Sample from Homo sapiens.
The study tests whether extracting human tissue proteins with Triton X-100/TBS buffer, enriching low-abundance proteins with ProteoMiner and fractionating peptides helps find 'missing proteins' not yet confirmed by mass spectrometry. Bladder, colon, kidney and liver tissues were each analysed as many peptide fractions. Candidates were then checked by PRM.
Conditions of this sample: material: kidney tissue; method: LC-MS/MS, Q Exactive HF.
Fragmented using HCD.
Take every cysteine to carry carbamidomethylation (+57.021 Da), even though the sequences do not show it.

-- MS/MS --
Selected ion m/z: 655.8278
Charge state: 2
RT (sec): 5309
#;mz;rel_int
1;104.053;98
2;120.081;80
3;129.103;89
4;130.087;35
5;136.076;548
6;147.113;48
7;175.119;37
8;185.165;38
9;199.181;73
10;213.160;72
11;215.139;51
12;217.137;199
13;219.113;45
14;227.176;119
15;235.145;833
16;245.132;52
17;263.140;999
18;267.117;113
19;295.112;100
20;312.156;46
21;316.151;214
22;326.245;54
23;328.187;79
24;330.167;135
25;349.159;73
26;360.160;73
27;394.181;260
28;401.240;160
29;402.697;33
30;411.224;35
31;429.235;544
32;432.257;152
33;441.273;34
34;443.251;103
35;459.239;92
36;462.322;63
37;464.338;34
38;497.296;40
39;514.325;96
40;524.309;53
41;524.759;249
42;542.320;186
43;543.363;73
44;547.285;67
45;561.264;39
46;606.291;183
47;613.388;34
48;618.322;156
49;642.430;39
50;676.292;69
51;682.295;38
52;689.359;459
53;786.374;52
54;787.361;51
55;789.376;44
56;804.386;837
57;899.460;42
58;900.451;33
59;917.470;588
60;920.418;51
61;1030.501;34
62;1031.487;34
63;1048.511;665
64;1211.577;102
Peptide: VYMIDAADREK, 90%
Monoisotopic mass: 1309.6336 Da
Share of listed intensity explained: 70%
Bonds covered: 9 of 10
Source protein: ADP-ribosylation factor-like protein 8B (ARL8B, Q9NVJ2)
Taxon: Homo sapiens
Order not shown by the fragments: R9-E10
Assigned peaks: 147.113 -> y1; 432.257 -> y3; 547.285 -> y4; 618.322 -> y5; 689.359 -> y6; 804.386 -> y7; 402.697 -> y7^2+; 917.470 -> y8; 459.239 -> y8^2+; 1048.511 -> y9; 524.759 -> y9^2+; 1211.577 -> y10; 606.291 -> y10^2+; 263.140 -> b2; 394.181 -> b3; 129.103 -> y1-18; 130.087 -> y1-17; 786.374 -> y7-18; 787.361 -> y7-17; 899.460 -> y8-18; 900.451 -> y8-17; 1030.501 -> y9-18; 1031.487 -> y9-17; 245.132 -> b2-18; 235.145 -> a2; 267.117 -> int(YM-28); 295.112 -> int(YM); 360.160 -> int(MID); 104.053 -> imm(M); 136.076 -> imm(Y)